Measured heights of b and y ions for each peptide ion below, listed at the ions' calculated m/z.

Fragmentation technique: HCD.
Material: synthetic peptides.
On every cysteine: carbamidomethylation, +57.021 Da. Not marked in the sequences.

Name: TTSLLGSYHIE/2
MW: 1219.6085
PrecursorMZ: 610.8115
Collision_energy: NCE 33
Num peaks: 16
148.060 9 y1
203.103 49 b2
261.145 7 y2
290.135 19 b3
398.203 56 y3
403.219 15 b4
409.706 4 y7(2+)
516.303 4 b5
561.267 12 y4
648.299 12 y5
705.320 100 y6
818.404 65 y7
931.488 15 y8
960.479 2 b9
1018.520 46 y9
1119.568 2 y10

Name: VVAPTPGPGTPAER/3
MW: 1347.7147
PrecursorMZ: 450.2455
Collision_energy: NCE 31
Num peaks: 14
175.119 15 y1
199.144 100 b2
236.629 9 y4(2+)
270.181 19 b3
304.162 2 y2
364.190 4 y7(2+)
375.199 13 y3
441.227 4 y9(2+)
472.251 19 y4
573.299 2 y5
630.321 4 y6
727.373 4 y7
784.395 4 y8
881.448 6 y9

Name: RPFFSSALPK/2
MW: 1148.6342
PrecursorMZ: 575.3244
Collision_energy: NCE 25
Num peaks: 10
147.113 4 y1
244.166 100 y2
357.250 3 y3
397.203 2 b7(2+)
453.745 2 b8(2+)
502.272 2 b9(2+)
722.362 1 b6
793.399 11 b7
906.483 71 b8
993.540 3 y9

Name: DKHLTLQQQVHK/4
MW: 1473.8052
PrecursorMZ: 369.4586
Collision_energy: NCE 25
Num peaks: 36
142.589 7 y2(2+)
147.113 48 y1
191.098 28 b3(2+)
192.124 9 y3(2+)
244.129 20 b2
247.640 22 b4(2+)
256.153 4 y4(2+)
284.172 96 y2
298.164 30 b5(2+)
320.182 4 y5(2+)
322.179 7 b8(3+)
327.854 7 y8(3+)
354.706 93 b6(2+)
365.549 7 y9(3+)
381.188 67 b3
383.240 87 y3
384.212 26 y6(2+)
411.235 9 y10(3+)
418.735 65 b7(2+)
440.754 61 y7(2+)
443.574 9 b11(3+)
453.933 11 y11(3+)
482.764 67 b8(2+)
491.277 100 y8(2+)
494.272 80 b4
511.299 39 y4
546.793 15 b9(2+)
547.819 11 y9(2+)
595.320 35 b5
596.328 13 b10(2+)
616.349 4 y10(2+)
639.357 33 y5
708.404 11 b6
767.416 26 y6
836.462 9 b7
880.500 4 y7

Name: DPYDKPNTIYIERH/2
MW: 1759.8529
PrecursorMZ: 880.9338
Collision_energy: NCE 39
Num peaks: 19
156.077 24 y1
213.087 58 b2
312.178 22 y2
376.150 60 b3
441.220 7 y3
491.177 21 b4
554.305 10 y4
571.801 2 y9(2+)
619.272 1 b5
635.849 2 y10(2+)
717.368 23 y5
823.420 1 y13(2+)
830.452 10 y6
931.500 10 y7
1045.542 12 y8
1142.595 100 y9
1270.690 11 y10
1385.717 9 y11
1548.781 2 y12

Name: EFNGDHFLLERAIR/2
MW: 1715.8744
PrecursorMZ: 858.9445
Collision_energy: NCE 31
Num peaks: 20
175.119 15 y1
277.118 1 b2
288.203 1 y2
359.240 4 y3
515.341 5 y4
577.843 100 y9(2+)
635.357 1 y10(2+)
663.867 2 y11(2+)
700.269 3 b6
720.889 2 y12(2+)
757.468 1 y6
771.889 2 b13(2+)
794.423 9 y13(2+)
847.337 3 b7
870.552 3 y7
960.421 2 b8
1017.620 1 y8
1073.505 4 b9
1202.548 2 b10
1542.770 3 b13

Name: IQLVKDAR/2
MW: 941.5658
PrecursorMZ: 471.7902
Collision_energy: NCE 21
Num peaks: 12
175.119 5 y1
242.150 65 b2
246.156 35 y2
351.219 21 y6(2+)
355.234 25 b3
361.183 8 y3
415.248 47 y7(2+)
489.278 25 y4
588.346 40 y5
697.424 21 b6
701.430 100 y6
829.489 4 y7

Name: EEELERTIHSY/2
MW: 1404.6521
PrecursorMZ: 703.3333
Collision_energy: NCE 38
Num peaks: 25
182.081 74 y1
259.092 64 b2
269.113 59 y2
388.706 2 y6(2+)
393.685 2 b6(2+)
406.172 61 y3
444.209 6 b7(2+)
501.219 6 b4
509.769 3 y8(2+)
519.256 3 y4
569.280 15 b9(2+)
574.291 3 y9(2+)
612.796 15 b10(2+)
620.304 6 y5
630.262 3 b5
638.812 2 y10(2+)
776.405 18 y6
786.363 42 b6
887.411 100 b7
905.448 27 y7
1000.495 98 b8
1018.532 27 y8
1137.553 12 b9
1147.574 26 y9
1276.617 5 y10

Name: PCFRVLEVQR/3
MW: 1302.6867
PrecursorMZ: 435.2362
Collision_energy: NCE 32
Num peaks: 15
175.119 10 y1
258.091 3 b2
281.134 4 b4(2+)
303.178 3 y2
330.668 1 b5(2+)
402.246 8 y3
450.275 2 y7(2+)
451.731 2 b7(2+)
523.809 29 y8(2+)
531.289 7 y4
603.824 100 y9(2+)
644.373 5 y5
660.329 1 b5
743.441 5 y6
902.455 1 b7

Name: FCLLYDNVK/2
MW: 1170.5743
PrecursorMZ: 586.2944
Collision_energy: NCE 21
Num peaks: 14
147.113 3 y1
246.181 1 y2
308.106 79 b2
360.224 4 y3
421.190 36 b3
475.251 10 y4
512.760 16 y8(2+)
534.274 12 b4
638.314 43 y5
697.338 3 b5
751.398 53 y6
812.365 1 b6
864.483 100 y7
1024.513 6 y8

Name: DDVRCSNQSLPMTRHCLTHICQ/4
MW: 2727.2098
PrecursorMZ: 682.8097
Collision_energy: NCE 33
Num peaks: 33
147.076 25 y1
231.061 13 b2
307.107 41 y2
323.634 1 b5(2+)
330.130 4 b3
367.150 2 b6(2+)
420.191 7 y3
424.172 11 b7(2+)
486.231 11 b4
488.201 16 b8(2+)
518.576 13 y12(3+)
531.717 13 b9(2+)
556.271 1 y13(3+)
557.250 14 y4
612.790 1 y9(2+)
646.261 6 b5
658.298 5 y5
663.314 6 y10(2+)
728.834 10 y11(2+)
733.293 10 b6
770.349 3 b19(3+)
771.382 3 y6
777.360 100 y12(2+)
833.393 2 y20(3+)
833.902 7 y13(2+)
847.336 19 b7
877.418 11 y14(2+)
931.412 1 y7
975.395 4 b8
998.469 4 y16(2+)
1062.427 11 b9
1068.471 1 y8
1175.511 3 b10

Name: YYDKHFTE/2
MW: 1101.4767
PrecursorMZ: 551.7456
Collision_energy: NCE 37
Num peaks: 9
148.060 81 y1
249.108 93 y2
327.134 20 b2
470.214 17 y7(2+)
533.235 99 y4
661.330 33 y5
776.357 100 y6
854.383 21 b6
939.421 72 y7

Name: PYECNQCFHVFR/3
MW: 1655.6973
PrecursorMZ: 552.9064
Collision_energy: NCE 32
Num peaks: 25
175.119 39 y1
261.123 37 b2
279.661 15 y4(2+)
322.187 76 y2
353.195 6 y5(2+)
390.166 20 b3
421.256 77 y3
433.211 8 y6(2+)
497.240 6 y7(2+)
550.197 11 b4
554.261 17 y8(2+)
558.315 100 y4
618.732 5 b9(2+)
634.277 68 y9(2+)
664.240 9 b5
698.798 53 y10(2+)
705.383 64 y5
780.330 54 y11(2+)
792.298 5 b6
865.414 72 y6
993.472 28 y7
1099.397 3 b8
1107.515 36 y8
1267.546 22 y9
1396.589 2 y10